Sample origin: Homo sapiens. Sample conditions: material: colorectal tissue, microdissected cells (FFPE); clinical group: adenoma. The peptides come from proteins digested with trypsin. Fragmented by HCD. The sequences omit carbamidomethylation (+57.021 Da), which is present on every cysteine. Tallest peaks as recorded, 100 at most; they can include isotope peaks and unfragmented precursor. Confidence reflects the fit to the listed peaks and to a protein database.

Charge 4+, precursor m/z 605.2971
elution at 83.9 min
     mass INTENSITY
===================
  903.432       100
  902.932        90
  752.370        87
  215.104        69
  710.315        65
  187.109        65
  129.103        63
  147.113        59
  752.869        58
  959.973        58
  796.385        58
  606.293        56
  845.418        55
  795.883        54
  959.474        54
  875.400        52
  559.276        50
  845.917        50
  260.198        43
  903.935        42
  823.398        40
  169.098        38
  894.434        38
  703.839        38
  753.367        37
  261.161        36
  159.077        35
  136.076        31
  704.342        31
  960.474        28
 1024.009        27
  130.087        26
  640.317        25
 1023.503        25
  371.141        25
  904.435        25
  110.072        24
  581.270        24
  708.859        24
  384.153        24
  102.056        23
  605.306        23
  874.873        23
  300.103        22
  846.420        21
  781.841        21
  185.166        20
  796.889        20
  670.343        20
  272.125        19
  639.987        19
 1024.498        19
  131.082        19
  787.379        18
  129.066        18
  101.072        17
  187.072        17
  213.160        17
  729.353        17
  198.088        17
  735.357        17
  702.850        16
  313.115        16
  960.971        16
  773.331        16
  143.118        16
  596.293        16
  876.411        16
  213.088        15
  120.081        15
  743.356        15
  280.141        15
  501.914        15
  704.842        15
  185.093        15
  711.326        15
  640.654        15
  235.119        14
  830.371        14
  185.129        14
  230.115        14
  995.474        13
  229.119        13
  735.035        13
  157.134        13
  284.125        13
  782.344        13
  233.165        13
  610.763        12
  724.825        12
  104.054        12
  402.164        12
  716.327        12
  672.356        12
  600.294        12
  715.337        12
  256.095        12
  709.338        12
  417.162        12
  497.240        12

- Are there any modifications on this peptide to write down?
  Negative.

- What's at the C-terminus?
  It is lysine (K).

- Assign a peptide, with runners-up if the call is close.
  #1 VDGTGALDVSPHATGHQQEEELK 99%

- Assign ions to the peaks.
  147.113	y1
260.198	y2
703.839	y12 2+
752.370	y13 2+
501.914	y13 3+
795.883	y14 2+
845.418	y15 2+
902.932	y16 2+
959.474	y17 2+
639.987	y17 3+
1023.503	y19 2+
735.357	y21 3+
215.104	b2
272.125	b3
129.103	y1-H2O
130.087	y1-NH3
743.356	y13-H2O 2+
187.109	a2
230.115	int(TGA)
101.072	immonium Q
102.056	immonium E
110.072	immonium H
640.317	y17 3+ 13C
640.654	y17 3+ 13C2
704.342	y12 2+ 13C
704.842	y12 2+ 13C2
752.869	y13 2+ 13C
753.367	y13 2+ 13C2
796.385	y14 2+ 13C
796.889	y14 2+ 13C2
845.917	y15 2+ 13C
846.420	y15 2+ 13C2
903.432	y16 2+ 13C
903.935	y16 2+ 13C2
904.435	y16 2+ 13C3
959.973	y17 2+ 13C
960.474	y17 2+ 13C2
960.971	y17 2+ 13C3
1024.009	y19 2+ 13C

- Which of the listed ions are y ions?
  y1, y2, y12, y13, y14, y15, y16, y17, y19 and y21.

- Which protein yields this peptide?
  Protein BNIP5 (BNIP5, P0C671), residues 217 to 239.

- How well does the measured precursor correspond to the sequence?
  Calculation gives m/z 605.2938, hence an error of +5.5 ppm.

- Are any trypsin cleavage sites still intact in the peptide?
  Missed sites: 0.